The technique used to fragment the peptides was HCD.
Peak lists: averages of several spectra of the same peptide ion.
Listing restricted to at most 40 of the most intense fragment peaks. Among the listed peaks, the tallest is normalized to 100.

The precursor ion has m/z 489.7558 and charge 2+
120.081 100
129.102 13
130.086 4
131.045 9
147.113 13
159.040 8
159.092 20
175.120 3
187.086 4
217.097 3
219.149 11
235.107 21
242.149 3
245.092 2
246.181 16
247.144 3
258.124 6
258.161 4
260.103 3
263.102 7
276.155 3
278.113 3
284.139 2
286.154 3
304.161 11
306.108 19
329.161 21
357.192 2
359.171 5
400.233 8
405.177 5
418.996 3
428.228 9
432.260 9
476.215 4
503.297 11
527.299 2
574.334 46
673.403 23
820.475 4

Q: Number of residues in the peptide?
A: 8 amino acid residues.

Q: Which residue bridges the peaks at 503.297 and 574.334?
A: That is a gap of 71.037, so it matches alanine (A) (residue mass 71.037).

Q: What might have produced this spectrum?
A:
- [Carbamyl]-DFVAAWVK [99%]

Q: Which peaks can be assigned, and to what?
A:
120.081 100 imm(F)
129.102 13 y1-H2O
130.086 4 y1-NH3
131.045 9 a1
147.113 13 y1
159.040 8 b1
159.092 20 imm(W)
175.120 3 ?
187.086 4 ?
217.097 3 ?
219.149 11 int(FV-CO)
235.107 21 ?
242.149 3 int(VAA)
245.092 2 ?
246.181 16 y2
247.144 3 int(FV)
258.124 6 int(AW)
258.161 4 int(WV-CO)
260.103 3 ?
263.102 7 ?
276.155 3 ?
278.113 3 a2
284.139 2 ?
286.154 3 int(WV)
304.161 11 ?
306.108 19 b2
329.161 21 int(AAW)
357.192 2 int(AWV)
359.171 5 ?
400.233 8 ?
405.177 5 b3
418.996 3 ?
428.228 9 int(VAAW)
432.260 9 y3
476.215 4 b4
503.297 11 y4
527.299 2 ?
574.334 46 y5
673.403 23 y6
820.475 4 y7

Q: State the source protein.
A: Catalase-peroxidase (katG, P13029), residues 709 to 716.

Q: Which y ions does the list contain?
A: y1, y2, y3, y4, y5, y6 and y7.

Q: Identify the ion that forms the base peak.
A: m/z: 120.081 | Ion: imm(F) | Description: the immonium ion of phenylalanine

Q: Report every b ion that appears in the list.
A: b1, b2, b3 and b4.